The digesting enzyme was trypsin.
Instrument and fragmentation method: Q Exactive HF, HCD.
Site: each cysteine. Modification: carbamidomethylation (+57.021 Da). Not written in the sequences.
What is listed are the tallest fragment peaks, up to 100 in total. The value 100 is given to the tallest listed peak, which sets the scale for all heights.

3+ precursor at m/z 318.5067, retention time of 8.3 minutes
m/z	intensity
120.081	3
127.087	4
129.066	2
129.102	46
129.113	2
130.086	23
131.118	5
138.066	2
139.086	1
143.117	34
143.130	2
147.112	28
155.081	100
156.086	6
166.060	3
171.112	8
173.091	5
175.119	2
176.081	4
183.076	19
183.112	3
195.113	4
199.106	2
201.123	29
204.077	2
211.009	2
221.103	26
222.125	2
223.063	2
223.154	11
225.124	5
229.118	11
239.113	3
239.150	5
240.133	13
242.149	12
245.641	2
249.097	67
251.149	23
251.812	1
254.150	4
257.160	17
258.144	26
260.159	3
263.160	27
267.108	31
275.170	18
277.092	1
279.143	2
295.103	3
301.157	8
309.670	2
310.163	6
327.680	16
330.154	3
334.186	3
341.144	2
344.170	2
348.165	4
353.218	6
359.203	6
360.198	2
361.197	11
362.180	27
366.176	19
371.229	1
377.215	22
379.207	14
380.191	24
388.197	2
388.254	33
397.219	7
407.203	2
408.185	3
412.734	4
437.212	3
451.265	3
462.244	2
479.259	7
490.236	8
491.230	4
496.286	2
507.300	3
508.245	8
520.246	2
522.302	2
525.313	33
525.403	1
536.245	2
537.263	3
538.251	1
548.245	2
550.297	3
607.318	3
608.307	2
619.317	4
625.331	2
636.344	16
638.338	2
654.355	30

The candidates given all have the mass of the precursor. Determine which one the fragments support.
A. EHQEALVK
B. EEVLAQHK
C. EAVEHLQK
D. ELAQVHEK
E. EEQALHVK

Which one? C, EAVEHLQK.

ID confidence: 99%
Assigned peaks: 129.102 -> y1-H2O | 130.086 -> y1-NH3 | 147.112 -> y1 | 173.091 -> a2 | 183.076 -> b2-H2O | 251.812 -> y6+++ | 257.160 -> y2-H2O | 258.144 -> y2-NH3 | 263.160 -> y4++ | 275.170 -> y2 | 327.680 -> y5++ | 348.165 -> internal-VEH-H2O | 362.180 -> internal-EHL-H2O | 366.176 -> internal-VEH | 371.229 -> y3-NH3 | 377.215 -> y6++ | 379.207 -> internal-HLQ | 380.191 -> internal-EHL | 388.254 -> y3 | 412.734 -> y7++ | 437.212 -> internal-AVEH | 479.259 -> internal-VEHL | 507.300 -> y4-H2O | 525.313 -> y4 | 548.245 -> b5-H2O | 636.344 -> y5-H2O | 654.355 -> y5